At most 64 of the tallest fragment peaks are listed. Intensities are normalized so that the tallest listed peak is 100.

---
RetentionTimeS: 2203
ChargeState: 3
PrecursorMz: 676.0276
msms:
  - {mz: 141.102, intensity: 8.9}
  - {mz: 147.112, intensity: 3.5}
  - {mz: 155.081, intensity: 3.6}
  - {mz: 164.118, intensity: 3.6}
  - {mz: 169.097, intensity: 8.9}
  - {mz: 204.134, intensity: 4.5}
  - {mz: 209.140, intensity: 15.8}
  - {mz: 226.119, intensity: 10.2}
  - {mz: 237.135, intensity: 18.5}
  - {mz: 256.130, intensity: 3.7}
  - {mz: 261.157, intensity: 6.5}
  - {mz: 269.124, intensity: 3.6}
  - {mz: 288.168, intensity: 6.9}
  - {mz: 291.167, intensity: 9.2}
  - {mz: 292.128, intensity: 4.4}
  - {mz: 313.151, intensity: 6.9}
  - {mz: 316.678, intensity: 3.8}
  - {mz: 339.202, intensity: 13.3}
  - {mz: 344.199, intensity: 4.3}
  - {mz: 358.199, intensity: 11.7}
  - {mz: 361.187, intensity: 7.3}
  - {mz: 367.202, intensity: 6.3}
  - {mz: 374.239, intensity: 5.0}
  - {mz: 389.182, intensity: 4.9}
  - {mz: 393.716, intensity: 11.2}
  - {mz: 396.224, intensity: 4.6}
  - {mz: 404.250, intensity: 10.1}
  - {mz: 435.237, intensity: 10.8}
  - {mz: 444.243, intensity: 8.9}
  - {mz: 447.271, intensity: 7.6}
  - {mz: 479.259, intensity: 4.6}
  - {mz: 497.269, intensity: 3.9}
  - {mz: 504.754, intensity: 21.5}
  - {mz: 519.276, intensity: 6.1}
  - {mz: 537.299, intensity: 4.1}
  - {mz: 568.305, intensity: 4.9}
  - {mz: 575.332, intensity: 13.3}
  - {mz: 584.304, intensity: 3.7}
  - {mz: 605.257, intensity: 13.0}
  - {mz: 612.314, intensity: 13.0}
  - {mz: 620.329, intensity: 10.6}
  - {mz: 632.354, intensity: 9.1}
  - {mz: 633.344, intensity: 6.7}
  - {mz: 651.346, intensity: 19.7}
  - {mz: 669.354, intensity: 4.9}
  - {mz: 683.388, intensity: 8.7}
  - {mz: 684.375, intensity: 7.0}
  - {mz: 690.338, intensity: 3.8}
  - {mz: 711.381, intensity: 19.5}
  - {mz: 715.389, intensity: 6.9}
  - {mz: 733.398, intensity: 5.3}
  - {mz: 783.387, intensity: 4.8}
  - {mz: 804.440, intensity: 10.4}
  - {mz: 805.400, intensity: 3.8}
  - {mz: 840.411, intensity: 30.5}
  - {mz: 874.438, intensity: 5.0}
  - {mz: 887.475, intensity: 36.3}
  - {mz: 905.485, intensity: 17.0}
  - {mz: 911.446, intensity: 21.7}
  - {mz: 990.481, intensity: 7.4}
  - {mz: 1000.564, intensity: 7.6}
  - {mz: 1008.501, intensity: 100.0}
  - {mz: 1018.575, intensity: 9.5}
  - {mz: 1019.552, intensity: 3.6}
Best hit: HVPLQGTATIPAGYTDLSGK - high
PTMs: none | Chemical formula: C90H144N24O29 | Error: +3.9 ppm | Share of listed intensity explained: 76% | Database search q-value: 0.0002 | Neutral mass: 2025.061 Da | Stretches of unproven order: H1-V2, P3-L4
Fragment matches:
y1 147.112
y2 204.134
y3 291.167
y4 404.250
y5 519.276
y6 620.329
y7 783.387
y8 840.411
y9 911.446
y10 1008.501
y10++ 504.754
b2 237.135
b4 447.271
b5 575.332
b5++ 288.168
b6 632.354
b6++ 316.678
b7 733.398
b7++ 367.202
b8 804.440
b9 905.485
b10 1018.575
y10-H2O 990.481
b7-H2O 715.389
b7-H2O++ 358.199
b8-H2O++ 393.716
b9-H2O 887.475
b9-H2O++ 444.243
b10-H2O 1000.564
a2 209.140
internal PA-CO 141.102
internal PA 169.097
internal PAG 226.119
internal AGY 292.128
internal PLQ 339.202
internal PAGY 389.182
internal PLQG 396.224
internal PLQGT 497.269
internal PLQGTA 568.305
internal PAGYTD 605.257

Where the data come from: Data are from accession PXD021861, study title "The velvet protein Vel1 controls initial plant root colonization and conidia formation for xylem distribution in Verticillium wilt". The sample was obtained from Verticillium dahliae JR2. Conditions of this sample: strain: JR2; material: vegetative mycelium; medium: potato dextrose medium; time: 72 h growth; extract: GFP-Trap affinity pull-down eluate. The protease here was trypsin. Data were collected with HCD fragmentation on Q Exactive HF.